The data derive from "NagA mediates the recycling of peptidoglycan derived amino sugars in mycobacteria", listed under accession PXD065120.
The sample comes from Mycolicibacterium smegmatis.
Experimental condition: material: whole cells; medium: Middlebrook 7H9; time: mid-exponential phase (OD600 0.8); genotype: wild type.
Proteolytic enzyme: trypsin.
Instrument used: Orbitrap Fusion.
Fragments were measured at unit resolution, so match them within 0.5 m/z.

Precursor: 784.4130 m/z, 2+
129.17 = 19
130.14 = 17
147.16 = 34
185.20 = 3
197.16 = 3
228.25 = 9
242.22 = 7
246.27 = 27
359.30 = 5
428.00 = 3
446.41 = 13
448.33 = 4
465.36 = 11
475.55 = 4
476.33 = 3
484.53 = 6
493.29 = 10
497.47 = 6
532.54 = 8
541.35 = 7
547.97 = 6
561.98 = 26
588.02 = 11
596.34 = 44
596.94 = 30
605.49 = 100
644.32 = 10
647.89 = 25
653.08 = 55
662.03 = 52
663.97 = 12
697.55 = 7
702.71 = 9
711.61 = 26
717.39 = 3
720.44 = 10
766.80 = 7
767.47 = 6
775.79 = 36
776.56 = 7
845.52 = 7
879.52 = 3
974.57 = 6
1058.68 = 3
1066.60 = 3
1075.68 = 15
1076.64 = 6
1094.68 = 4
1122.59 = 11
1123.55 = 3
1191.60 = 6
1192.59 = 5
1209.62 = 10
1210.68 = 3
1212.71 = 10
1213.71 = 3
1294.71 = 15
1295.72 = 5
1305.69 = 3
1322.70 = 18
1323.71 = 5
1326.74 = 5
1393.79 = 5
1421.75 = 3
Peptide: GALNHTERNESLVK
Confidence: 0.99
Other contenders: none found
Elemental formula: C65H110N22O23 | Monoisotopic mass: 1566.8114 Da | Precursor mass error: +0.0 ppm | Intensity explained: 77% | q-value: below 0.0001 | Source protein: DNA-directed RNA polymerase subunit beta' (rpoC, A0QS66) | Residues: 762-775 | Taxon: Mycolicibacterium smegmatis | Residues the ladder does not order: G1-A2, N9-E10
Explained peaks: 605.49 b11^2; 653.08 b12-H2O^2; 662.03 b12^2; 596.34 b11-H2O^2; 775.79 precursor-H2O^2; 147.16 y1; 246.27 y2; 561.98 b10^2; 711.61 b13^2 or y12-H2O^2; 129.17 b2; 1322.70 b12; 1075.68 y9; 1294.71 a12; 446.41 y4; 663.97 y11^2; 465.36 a5; 1122.59 b10; 1209.62 b11; 1212.71 y10; 720.44 y12^2; 493.29 b5; 228.25 y2-H2O; 845.52 y7; 242.22 b3; 1191.60 b11-H2O; 1076.64 y9 isotope; 974.57 y8; 1323.71 b12 isotope; 359.30 y3; 1326.74 y11; 1393.79 a13; 1094.68 a10; 1421.75 b13; 1213.71 y10 isotope; 1210.68 b11 isotope; 879.52 b8; 1305.69 b12-NH3; 1058.68 y9-NH3; 1123.55 b10 isotope